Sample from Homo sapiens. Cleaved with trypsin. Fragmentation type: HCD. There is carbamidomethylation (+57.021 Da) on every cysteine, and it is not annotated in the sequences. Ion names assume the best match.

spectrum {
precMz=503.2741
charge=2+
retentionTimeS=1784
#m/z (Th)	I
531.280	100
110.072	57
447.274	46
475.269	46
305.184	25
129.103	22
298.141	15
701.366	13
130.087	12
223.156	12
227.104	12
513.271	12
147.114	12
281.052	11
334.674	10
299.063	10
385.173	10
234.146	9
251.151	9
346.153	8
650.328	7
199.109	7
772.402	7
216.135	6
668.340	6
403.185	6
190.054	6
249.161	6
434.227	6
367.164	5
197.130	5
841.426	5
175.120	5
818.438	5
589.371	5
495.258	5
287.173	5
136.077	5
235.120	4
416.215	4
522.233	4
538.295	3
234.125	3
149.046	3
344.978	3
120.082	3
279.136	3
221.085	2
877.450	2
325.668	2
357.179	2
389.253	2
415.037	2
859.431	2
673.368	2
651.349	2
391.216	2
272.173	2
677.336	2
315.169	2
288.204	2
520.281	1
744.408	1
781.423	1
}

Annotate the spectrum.
imm. H at 110.072, y1-H2O at 129.103, y1-NH3 at 130.087, y1 at 147.114, a2 at 197.130, PE-CO internal at 199.109, y2-H2O at 216.135, LH-CO internal at 223.156, PE internal at 227.104, y2 at 234.146, HP internal at 235.120, LH internal at 251.151, y3-H2O at 287.173, PEA internal at 298.141, y3 at 305.184, y6-H2O++ at 325.668, y6++ at 334.674, PEAS internal at 385.173, y7++ at 391.216, y4-H2O at 416.215, y4 at 434.227, a4 at 447.274, b4 at 475.269, y5-H2O at 513.271, y5 at 531.280, y6-H2O at 650.328, y6 at 668.340, a6 at 673.368, b6 at 701.366, a7 at 744.408, b7 at 772.402, y7 at 781.423, b8-H2O at 841.426, b8 at 859.431

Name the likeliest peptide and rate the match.
1. [Gln->pyro-Glu]-QILHPEASK [0.99]

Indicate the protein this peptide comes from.
Epithelial splicing regulatory protein 1 (ESRP1, Q6NXG1), residues 116 to 124.

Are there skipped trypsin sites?
Count: 0.